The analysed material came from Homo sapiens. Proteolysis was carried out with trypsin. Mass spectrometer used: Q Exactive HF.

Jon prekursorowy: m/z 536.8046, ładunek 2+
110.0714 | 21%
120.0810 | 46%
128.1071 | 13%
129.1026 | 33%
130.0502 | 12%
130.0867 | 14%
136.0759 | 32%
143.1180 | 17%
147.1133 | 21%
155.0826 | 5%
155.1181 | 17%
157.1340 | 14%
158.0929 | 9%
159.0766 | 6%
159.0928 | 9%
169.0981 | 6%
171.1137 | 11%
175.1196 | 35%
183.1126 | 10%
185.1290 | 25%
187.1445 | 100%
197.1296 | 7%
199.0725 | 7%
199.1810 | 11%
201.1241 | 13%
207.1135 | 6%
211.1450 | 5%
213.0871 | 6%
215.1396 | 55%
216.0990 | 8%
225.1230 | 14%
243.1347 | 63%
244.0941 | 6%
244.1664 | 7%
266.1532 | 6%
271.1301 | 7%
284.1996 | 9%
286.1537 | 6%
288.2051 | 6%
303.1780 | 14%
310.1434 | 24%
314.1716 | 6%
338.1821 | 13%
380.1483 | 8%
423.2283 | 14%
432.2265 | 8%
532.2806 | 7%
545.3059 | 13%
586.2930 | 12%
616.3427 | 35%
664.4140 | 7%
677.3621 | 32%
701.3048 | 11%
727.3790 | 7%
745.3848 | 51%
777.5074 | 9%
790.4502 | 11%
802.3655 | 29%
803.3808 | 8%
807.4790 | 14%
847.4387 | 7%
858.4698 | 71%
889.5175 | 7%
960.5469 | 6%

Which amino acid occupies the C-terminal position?
R = arginine.

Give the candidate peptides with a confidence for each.
1) TLLEALEQR: 99%

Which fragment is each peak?
y1 175.1196, y2 303.1780, y4 545.3059, y5 616.3427, y6 745.3848, y7 858.4698, b2 215.1396, y1-NH3 158.0929, y2-NH3 286.1537, y6-H2O 727.3790, b2-H2O 197.1296, a2 187.1445, int. LEA 314.1716

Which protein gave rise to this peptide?
Coiled-coil and C2 domain-containing protein 1A (CC2D1A, Q6P1N0), residues 347 to 355.

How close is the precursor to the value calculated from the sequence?
Against the calculated m/z of 536.8035, the error is +2.1 ppm.